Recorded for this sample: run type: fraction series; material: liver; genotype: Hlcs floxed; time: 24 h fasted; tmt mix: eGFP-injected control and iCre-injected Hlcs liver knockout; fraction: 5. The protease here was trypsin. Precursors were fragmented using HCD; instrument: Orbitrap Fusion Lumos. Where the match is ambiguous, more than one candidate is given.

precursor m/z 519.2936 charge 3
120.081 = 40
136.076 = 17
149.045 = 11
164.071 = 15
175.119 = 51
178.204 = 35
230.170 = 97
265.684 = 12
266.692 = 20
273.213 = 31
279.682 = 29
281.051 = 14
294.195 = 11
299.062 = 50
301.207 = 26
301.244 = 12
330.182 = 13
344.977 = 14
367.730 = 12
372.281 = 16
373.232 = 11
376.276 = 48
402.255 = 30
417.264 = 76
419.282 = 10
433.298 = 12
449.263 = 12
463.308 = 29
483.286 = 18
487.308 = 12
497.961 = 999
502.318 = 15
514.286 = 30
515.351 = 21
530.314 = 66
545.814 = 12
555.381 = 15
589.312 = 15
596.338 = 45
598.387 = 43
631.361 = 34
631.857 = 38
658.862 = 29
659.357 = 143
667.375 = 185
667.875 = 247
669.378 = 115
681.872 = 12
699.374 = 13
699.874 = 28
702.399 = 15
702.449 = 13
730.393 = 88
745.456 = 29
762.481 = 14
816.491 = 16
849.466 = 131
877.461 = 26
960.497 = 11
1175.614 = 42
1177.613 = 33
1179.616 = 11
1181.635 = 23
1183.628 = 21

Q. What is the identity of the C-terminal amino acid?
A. R = arginine.

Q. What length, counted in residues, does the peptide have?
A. Residue count: 9.

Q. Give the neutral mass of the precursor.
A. 1554.859 Da, which is the difference m/z − 1.00728 multiplied by 3.

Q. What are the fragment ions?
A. 175.119: y1+, 266.692: y2++, 449.263: y5++, 301.207: b1+, 402.255: b2+, 530.314: b3+, 659.357: b4+, 730.393: b5+, 877.461: b6+, 515.351: y2-NH3+, 762.481: y4-CH4SO+, 417.264: y5-CH4SO++, 960.497: b7-CH4SO+, 273.213: a1+, 502.318: a3+, 631.361: a4+, 702.399: a5+, 849.466: a6+, 497.961: precursor-CH4SO+++, 120.081: imm F, 230.170: cleaved tag

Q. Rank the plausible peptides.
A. (tmt)-ATQEAFM(ox)K(tmt)R
Assignment confidence: near certain

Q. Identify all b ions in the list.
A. b1, b2, b3, b4, b5 and b6.

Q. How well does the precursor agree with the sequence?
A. Theoretical m/z 519.2937; mass error -0.3 ppm.